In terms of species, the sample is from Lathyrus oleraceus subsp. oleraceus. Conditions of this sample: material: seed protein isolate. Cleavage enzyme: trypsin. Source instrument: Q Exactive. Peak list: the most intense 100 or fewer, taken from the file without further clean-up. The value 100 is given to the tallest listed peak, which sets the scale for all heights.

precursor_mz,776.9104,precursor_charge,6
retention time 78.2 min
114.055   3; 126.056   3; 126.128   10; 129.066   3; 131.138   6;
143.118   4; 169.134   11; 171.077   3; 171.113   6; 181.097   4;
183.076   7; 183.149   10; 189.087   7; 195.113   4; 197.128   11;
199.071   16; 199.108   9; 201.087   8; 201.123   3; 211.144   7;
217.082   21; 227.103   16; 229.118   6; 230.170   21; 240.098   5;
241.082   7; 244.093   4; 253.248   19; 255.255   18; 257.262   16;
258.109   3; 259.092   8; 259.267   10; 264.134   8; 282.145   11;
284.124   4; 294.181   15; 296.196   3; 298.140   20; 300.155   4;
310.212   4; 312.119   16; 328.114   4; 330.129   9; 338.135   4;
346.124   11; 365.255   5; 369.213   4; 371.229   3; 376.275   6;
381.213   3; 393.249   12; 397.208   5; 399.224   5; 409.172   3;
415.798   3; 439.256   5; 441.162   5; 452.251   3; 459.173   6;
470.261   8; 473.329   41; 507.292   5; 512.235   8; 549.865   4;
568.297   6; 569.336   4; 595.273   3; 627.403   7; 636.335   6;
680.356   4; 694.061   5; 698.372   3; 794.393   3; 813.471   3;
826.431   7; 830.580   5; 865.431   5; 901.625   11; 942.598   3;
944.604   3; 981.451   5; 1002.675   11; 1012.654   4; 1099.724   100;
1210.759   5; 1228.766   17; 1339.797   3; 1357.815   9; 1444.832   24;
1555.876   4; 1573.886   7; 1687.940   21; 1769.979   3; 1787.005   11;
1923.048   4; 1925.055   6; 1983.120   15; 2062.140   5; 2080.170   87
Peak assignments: 376.28: y1 +K[TMT6plex]; 473.33: y2 +P; 830.58: y3 +K[TMT6plex]; 415.80: y3²⁺; 901.63: y4 +A; 1002.68: y5 +T; 1099.72: y6 +P; 1228.77: y7 +E; 1357.82: y8 +E; 1444.83: y9 +S; 1573.89: y10 +E; 1687.94: y11 +N; 1787.01: y12 +V; 1983.12: y14 +PV; 2080.17: y15 +P; 694.06: y15³⁺; 114.06: b1 +[Acetyl]-A; 201.09: b2 +S; 330.13: b3 +E; 459.17: b4 +E; 1210.76: y7-H2O; 1339.80: y8-H2O; 1555.88: y10-H2O; 1769.98: y12-NH3; 183.08: b2-H2O; 312.12: b3-H2O; 441.16: b4-H2O; 143.12: VA-CO internal; 169.13: PV-CO internal; 171.11: VA internal; 181.10: PT-H2O internal; 183.15: PI-CO internal; 189.09: SE-CO internal; 195.11: PP internal; 197.13: PV internal; 199.07: SE-H2O internal; 199.11: PT internal; 201.12: TV internal; 211.14: PI internal; 217.08: SE internal; 227.10: EP internal; 229.12: VE internal; 240.10: EQ-H2O internal; 241.08: EE-H2O internal; 244.09: NE internal; 258.11: EQ internal; 259.09: EE internal; 282.15: PTT-H2O internal; 294.18: PPV internal; 296.20: PVV internal; 298.14: PEA internal; 300.16: PTT internal; 310.21: PIV internal; 328.11: SEE-H2O internal; 346.12: SEE internal; 371.23: TVAV internal; 393.25: PPVV internal; 397.21: PEAV internal; 399.22: PTTV internal; 439.26: PIVE internal; 470.26: PTTVA internal; 507.29: PPVVN internal; 512.24: PEAVD internal; 568.30: PIVEE internal; 627.40: PTAK[TMT6plex] internal; 636.34: PPVVNE internal; 230.17: intact tag; 126.13: tag reporter; 131.14: tag reporter
Candidate sequences:
- [Acetyl]-ASEEPTTVAVEQPIVEEPEAVDTLPPVVNESEEPTAK[TMT6plex]PK[TMT6plex] [good]
Protein match: H15 domain-containing protein (KIW84_032098, A0A9D5AW65)
Order not fixed by the main ion series: P5-L24, P26-V27